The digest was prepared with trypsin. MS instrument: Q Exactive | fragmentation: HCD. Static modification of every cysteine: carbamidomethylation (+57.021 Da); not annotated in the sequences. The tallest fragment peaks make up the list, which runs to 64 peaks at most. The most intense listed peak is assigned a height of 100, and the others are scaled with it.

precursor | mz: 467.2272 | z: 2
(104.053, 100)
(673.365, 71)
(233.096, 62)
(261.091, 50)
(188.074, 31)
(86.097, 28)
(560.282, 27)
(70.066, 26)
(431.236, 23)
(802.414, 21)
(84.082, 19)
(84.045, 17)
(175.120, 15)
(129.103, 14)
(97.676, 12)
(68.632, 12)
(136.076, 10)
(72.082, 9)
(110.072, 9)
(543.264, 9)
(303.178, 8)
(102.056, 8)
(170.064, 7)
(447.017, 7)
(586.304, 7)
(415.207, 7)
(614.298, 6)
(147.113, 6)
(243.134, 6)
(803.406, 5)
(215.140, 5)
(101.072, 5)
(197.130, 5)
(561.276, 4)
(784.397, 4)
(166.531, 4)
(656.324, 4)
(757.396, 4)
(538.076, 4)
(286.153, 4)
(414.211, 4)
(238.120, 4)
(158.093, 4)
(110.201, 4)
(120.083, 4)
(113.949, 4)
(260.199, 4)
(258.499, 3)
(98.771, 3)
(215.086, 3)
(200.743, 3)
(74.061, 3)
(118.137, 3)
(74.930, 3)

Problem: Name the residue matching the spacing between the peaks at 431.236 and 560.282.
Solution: With a residue mass of 129.043, glutamate (E) matches the gap of 129.046.

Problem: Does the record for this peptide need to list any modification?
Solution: None to report.

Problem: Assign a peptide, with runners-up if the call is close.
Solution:
  MELEQQR, 99%

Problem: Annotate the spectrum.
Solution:
175.120 → y1
303.178 → y2
431.236 → y3
560.282 → y4
673.365 → y5
802.414 → y6
261.091 → b2
158.093 → y1-NH3
286.153 → y2-NH3
414.211 → y3-NH3
784.397 → y6-H2O
233.096 → a2
215.140 → int EL-CO
243.134 → int EL
84.045 → immonium E-H2O
86.097 → immonium L/I
101.072 → immonium Q
102.056 → immonium E
104.053 → immonium M

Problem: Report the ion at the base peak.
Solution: mz=104.053; ion=immonium M; description=the immonium ion of methionine

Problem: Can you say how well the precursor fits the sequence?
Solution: From the calculated m/z, 467.2266, an error of +1.4 ppm follows.